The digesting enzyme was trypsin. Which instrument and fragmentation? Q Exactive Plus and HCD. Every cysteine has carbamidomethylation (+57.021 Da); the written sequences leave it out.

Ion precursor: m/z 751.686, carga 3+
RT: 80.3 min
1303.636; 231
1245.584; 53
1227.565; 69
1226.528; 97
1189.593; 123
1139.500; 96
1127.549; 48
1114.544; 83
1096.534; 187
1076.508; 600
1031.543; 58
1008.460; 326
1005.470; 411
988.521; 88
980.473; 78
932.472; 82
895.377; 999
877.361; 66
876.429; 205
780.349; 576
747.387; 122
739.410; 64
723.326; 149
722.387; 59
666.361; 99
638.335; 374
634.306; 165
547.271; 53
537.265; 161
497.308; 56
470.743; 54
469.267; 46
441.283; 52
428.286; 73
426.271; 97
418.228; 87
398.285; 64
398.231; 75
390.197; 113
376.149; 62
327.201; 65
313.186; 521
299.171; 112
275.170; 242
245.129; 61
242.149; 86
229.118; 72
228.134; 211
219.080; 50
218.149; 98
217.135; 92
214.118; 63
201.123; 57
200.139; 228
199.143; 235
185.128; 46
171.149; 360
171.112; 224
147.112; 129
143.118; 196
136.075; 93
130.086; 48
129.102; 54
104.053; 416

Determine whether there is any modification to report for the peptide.
None to report.

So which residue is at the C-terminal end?
Residue: lysine (K).

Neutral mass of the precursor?
It comes to 2252.036 Da, via (m/z − 1.00728) × 3.

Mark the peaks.
895.377 [y9+], 780.349 [y8+], 104.053 [imm M], 1008.460 [y10+], 275.170 [y3+], 200.139 [y2-H2O+], 171.112 [b2+], 228.134 [int. LN], 143.118 [a2+], 1096.534 [b13-H2O+], 537.265 [y5+], 723.326 [y7+], 147.112 [y1+], 390.197 [y4+], 299.171 [b4+], 218.149 [y2+], 1226.528 [y12+], 1139.500 [y11+], 217.135 [int. MI-CO], 242.149 [b3+], 1114.544 [b13+], 229.118 [int. ID], 1227.565 [b14-H2O+], 877.361 [y9-H2O+], 739.410 [b9+], 214.118 [int. VN], 245.129 [int. MI], 722.387 [b9-NH3+], 201.123 [y2-NH3+], 129.102 [y1-H2O+], 1245.584 [b14+], 219.080 [int. SM], 130.086 [y1-NH3+], 185.128 [int. LA]

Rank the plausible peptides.
GLAGGLNGVNSSSMIDGGEFDGAK
How sure: 99%

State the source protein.
NADPH-protochlorophyllide oxidoreductase (AXG93_3825s1070, A0A176W842), residues 252 to 275.

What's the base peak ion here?
m/z 895.377 represents y9+, namely the last 9 residues (DGGEFDGAK), charge 1+.